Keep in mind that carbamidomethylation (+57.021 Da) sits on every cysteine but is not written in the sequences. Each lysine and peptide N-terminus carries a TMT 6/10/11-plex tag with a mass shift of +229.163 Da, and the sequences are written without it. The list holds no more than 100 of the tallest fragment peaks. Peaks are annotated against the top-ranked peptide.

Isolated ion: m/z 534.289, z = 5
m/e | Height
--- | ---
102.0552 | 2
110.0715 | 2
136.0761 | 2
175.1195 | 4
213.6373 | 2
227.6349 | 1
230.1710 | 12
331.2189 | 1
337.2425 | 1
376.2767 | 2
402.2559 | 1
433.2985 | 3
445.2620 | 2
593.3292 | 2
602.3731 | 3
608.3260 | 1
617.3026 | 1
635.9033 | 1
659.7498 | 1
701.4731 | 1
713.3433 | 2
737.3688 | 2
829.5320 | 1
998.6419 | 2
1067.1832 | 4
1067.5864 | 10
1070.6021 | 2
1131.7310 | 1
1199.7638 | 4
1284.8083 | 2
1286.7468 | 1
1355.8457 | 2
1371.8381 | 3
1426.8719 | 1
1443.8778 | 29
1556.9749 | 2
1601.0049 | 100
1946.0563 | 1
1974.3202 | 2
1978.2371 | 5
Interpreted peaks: imm E 102.0552, imm H 110.0715, b2^2+ 227.6349, tag ion 230.1710, y1 376.2767, y2 433.2985, y3 593.3292, b5 713.3433, b6 1070.6021, b11 1946.0563
Suggested sequence: SHSGDKPFKCNECGK (fairly confident)
PTMs: only the fixed ones | Elemental formula: C103[13C]16H191N27[15N]4O33S2 | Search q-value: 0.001 | Organism: Homo sapiens

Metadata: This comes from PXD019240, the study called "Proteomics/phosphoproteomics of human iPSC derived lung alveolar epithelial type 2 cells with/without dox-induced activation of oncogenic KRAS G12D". Sample species: Homo sapiens. Sample conditions: strain: iPSC line with NKX2-1 GFP and SFTPC tdTomato reporters; material: iPSC-derived alveolar epithelial type 2 cells; genotype: doxycycline-inducible KRAS G12D in AAVS1; extract: whole proteome; tmt mix: doxycycline vs vehicle. Enzymatic digestion was performed using trypsin. Instrument = Q Exactive HF-X. Peaks come from MaxQuant's processed lists, in which most multiply charged fragments are given as 1+.